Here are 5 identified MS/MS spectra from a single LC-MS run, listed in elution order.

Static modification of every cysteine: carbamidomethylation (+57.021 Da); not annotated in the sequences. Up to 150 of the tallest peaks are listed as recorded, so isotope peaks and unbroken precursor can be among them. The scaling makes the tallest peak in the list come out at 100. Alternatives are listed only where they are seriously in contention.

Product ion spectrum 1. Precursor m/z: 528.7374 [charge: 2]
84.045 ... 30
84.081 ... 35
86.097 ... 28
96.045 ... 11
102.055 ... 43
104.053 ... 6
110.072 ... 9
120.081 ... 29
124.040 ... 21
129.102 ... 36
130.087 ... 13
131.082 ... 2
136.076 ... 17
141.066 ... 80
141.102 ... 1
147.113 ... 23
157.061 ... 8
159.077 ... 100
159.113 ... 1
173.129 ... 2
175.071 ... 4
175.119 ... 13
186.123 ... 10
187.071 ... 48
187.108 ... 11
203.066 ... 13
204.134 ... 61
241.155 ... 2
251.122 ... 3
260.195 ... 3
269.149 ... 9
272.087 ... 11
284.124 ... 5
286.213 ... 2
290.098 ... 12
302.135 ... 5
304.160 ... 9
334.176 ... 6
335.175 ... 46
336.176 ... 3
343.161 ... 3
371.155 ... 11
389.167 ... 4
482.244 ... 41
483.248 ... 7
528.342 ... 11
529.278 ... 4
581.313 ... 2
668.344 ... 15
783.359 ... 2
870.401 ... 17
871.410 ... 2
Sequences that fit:
#1 GESDSVFMGK: high
Theoretical neutral mass: 1055.4594 Da
Precursor mass error: +0.8 ppm
Bond coverage: 7 of 9
Residues the ladder does not order: G1-E2, S3-D4
Explained peaks: 159.077 = a2, 204.134 = y2, 187.071 = b2, 335.175 = y3, 102.055 = imm. E, 482.244 = y4, 129.102 = y1-H2O, 84.081 = imm. K-NH3, 84.045 = imm. E-H2O, 120.081 = imm. F, 147.113 = y1, 870.401 = y8, 668.344 = y6, 130.087 = y1-NH3, 203.066 = internal SD, 290.098 = internal SDS, 272.087 = internal SDS-H2O, 187.108 = y2-NH3, 186.123 = y2-H2O, 483.248 = y4+i, 104.053 = imm. M, 334.176 = internal SVF, 284.124 = internal DSV-H2O, 302.135 = internal DSV, 389.167 = internal SDSV, 175.071 = internal SD-CO, 336.176 = y3+i, 581.313 = y5, 871.410 = y8+i

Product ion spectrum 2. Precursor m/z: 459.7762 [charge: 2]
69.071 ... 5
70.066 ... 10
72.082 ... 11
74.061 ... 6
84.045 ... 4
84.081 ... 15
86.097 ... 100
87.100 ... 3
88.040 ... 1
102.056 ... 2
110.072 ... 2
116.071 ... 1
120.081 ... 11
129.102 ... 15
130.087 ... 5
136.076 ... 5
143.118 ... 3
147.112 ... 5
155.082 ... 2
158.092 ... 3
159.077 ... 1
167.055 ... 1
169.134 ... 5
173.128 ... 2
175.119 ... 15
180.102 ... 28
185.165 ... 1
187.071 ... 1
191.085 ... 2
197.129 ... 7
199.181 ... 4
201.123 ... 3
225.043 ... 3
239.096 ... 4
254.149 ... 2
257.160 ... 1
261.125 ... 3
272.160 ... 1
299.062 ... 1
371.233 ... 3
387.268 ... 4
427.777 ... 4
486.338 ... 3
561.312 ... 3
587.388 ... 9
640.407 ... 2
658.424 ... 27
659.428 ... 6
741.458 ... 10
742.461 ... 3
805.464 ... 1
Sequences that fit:
#1 IM[Oxidation]ATVIVR: high
Theoretical neutral mass: 917.5368 Da
Precursor mass error: +1.1 ppm
Bond coverage: 6 of 7
Residues the ladder does not order: I6-V7
Explained peaks: 86.097 = imm. L/I, 658.424 = y6, 175.119 = y1, 72.082 = imm. V, 741.458 = y7-CH4SO, 587.388 = y5, 197.129 = b2-CH4SO, 74.061 = imm. T, 659.428 = y6+i, 427.777 = parent-CH4SO^2, 387.268 = y3, 201.123 = internal TV, 261.125 = b2, 87.100 = imm. L/I+i, 486.338 = y4, 158.092 = y1-NH3, 742.461 = y7-CH4SO+i, 254.149 = internal ATV-H2O, 173.128 = internal TV-CO, 640.407 = y6-H2O, 257.160 = y2-NH3, 805.464 = y7, 272.160 = internal ATV

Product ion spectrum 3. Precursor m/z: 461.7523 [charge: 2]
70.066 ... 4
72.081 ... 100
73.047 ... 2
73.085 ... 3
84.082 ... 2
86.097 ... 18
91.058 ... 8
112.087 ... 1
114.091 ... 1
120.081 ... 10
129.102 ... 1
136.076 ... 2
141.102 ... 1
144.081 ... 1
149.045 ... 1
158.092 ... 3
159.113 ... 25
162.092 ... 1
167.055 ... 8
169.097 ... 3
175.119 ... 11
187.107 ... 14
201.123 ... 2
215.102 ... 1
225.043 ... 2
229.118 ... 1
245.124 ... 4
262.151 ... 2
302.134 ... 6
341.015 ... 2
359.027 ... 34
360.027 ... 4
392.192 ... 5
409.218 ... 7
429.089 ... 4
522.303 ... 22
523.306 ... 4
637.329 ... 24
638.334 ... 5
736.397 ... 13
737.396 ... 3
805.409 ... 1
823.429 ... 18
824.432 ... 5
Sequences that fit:
#1 VSVDIFSR: high
Theoretical neutral mass: 921.4920 Da
Precursor mass error: -2.1 ppm
Bond coverage: 7 of 7
Residues the ladder does not order: none
Explained peaks: 72.081 = imm. V, 159.113 = a2, 637.329 = y5, 522.303 = y4, 823.429 = y7, 86.097 = imm. L/I, 187.107 = b2, 736.397 = y6, 175.119 = y1, 120.081 = imm. F, 409.218 = y3, 302.134 = internal SVD, 638.334 = y5+i, 824.432 = y7+i, 392.192 = y3-NH3, 245.124 = y2-NH3, 523.306 = y4+i, 169.097 = b2-H2O, 73.085 = imm. V+i, 158.092 = y1-NH3, 737.396 = y6+i, 201.123 = internal DI-CO, 262.151 = y2, 229.118 = internal DI, 215.102 = internal VD, 112.087 = imm. R-NH3

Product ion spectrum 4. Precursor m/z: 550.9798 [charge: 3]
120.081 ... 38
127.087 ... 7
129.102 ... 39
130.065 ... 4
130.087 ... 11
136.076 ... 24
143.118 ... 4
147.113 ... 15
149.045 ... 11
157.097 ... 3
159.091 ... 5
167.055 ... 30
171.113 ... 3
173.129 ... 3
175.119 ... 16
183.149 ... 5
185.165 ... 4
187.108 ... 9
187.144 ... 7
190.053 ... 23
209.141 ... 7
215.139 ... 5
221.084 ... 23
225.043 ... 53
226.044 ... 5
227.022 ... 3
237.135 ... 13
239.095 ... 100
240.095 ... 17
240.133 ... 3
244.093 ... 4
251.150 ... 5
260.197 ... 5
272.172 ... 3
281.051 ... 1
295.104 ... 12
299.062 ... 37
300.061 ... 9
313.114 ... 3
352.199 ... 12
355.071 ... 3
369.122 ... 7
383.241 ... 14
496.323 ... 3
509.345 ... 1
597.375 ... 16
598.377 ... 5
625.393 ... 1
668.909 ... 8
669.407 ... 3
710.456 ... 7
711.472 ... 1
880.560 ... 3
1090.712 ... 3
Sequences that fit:
#1 [Acetyl]-M[Oxidation]DQKPLGLLTIHVK: fairly high
Theoretical neutral mass: 1649.9175 Da
Precursor mass error: +0.1 ppm
Bond coverage: 8 of 13
Protein: Protein C2-DOMAIN ABA-RELATED 10 (CAR10, Q9ZVF1)
Protein positions: 1-14
Residues the ladder does not order: D2-K4, P5-L6, G7-L8, H12-V13
Explained peaks: 129.102 = y1-H2O, 190.053 = b1, 597.375 = y5, 147.113 = y1, 383.241 = y3, 130.087 = y1-NH3, 710.456 = y6, 598.377 = y5+i, 496.323 = y4, 880.560 = y8, 1090.712 = y10

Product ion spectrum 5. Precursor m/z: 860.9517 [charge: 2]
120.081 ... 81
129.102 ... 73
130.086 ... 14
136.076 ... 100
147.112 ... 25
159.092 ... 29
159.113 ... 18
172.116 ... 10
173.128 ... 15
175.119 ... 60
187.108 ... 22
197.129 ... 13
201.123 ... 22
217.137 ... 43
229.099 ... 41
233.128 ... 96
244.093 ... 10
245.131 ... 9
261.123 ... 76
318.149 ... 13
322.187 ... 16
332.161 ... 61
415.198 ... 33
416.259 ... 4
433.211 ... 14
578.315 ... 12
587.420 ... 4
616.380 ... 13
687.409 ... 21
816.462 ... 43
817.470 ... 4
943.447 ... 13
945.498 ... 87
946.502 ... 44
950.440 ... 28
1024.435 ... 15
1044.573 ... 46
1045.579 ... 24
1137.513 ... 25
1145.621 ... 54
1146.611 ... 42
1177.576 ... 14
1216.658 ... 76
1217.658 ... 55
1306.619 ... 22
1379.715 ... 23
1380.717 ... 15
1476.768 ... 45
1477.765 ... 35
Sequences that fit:
#1 MIPYATVEEASIALGR: high
Theoretical neutral mass: 1719.8866 Da
Precursor mass error: +1.3 ppm
Bond coverage: 11 of 15
Residues the ladder does not order: M1-I2, S11-I12, A13-G15
Explained peaks: 136.076 = imm. Y, 233.128 = internal PY-CO, 945.498 = y9, 261.123 = internal PY, 1216.658 = y12, 332.161 = internal PYA, 175.119 = y1, 1217.658 = y12+i, 1145.621 = y11, 1044.573 = y10, 1476.768 = y14, 946.502 = y9+i, 816.462 = y8, 217.137 = a2, 1477.765 = y14+i, 1045.579 = y10+i, 1379.715 = y13, 201.123 = internal TV, 687.409 = y7, 173.128 = internal TV-CO, 1380.717 = y13+i, 433.211 = internal PYAT, 616.380 = y6, 245.131 = b2, 416.259 = y4, 817.470 = y8+i

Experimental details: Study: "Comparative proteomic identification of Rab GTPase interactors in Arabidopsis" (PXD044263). Sample organism: Arabidopsis thaliana. Recorded for this sample: strain: Col-0; material: roots; treatment: naphthyl acetic acid; dose: 5 µM; time: 3 days after treatment (17 days growth); medium: 0.3x Murashige and Skoog, 1% sucrose, liquid; extract: anti-GFP co-immunoprecipitation of crosslinked microsomes. Enzymatic digestion was performed using trypsin. Run on Q Exactive.